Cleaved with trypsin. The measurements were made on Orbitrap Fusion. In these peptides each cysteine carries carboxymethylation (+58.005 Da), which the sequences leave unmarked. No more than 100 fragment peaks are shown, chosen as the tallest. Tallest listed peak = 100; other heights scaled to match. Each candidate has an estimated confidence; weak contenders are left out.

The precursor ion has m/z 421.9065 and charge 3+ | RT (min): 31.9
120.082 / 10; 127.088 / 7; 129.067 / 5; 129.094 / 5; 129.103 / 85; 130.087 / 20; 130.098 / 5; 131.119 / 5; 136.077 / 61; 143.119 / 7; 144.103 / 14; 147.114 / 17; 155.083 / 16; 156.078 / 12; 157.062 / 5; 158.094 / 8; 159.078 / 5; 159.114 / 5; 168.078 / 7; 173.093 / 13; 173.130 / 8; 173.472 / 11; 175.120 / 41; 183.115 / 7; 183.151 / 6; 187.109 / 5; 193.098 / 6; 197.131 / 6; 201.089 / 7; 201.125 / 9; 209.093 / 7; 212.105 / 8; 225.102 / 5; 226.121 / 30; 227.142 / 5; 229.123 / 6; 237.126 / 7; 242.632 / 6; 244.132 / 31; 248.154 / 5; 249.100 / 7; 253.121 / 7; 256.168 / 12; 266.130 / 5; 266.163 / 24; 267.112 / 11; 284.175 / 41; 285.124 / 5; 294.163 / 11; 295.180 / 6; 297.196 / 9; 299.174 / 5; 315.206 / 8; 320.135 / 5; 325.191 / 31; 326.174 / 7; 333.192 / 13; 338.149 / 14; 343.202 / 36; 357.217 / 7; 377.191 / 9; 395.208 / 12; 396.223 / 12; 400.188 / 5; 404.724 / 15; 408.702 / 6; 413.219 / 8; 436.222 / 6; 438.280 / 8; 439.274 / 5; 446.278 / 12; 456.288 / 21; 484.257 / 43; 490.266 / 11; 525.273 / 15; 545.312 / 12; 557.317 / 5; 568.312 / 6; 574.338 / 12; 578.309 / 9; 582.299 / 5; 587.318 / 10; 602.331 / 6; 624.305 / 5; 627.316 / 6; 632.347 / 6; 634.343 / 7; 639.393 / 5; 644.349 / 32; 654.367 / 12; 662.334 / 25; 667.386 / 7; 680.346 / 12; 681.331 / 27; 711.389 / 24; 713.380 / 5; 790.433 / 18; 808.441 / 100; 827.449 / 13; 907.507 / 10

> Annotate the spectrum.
{"147.11": "y1 +K", "284.18": "y2 +H", "413.22": "y3 +E", "484.26": "y4 +A", "242.63": "y4(2+)", "299.17": "y5(2+) +L", "654.37": "y6 +G", "711.39": "y7 +G", "808.44": "y8 +P", "404.72": "y8(2+)", "907.51": "y9 +V", "229.12": "b2 +LN[Deamidated]", "357.22": "b3 +K", "456.29": "b4 +V", "667.39": "b7 +PGG", "129.10": "y1-H2O", "130.09": "y1-NH3", "266.16": "y2-H2O", "395.21": "y3-H2O", "790.43": "y8-H2O", "438.28": "b4-H2O", "325.19": "b7-H2O(2+)", "201.13": "a2", "639.39": "a7", "212.11": "internal PGG", "338.15": "internal AEH", "343.20": "internal N[Deamidated]KV", "525.27": "internal PGGLAE"}

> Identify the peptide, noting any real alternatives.
LN[Deamidated]KVPGGLAEHK (0.98)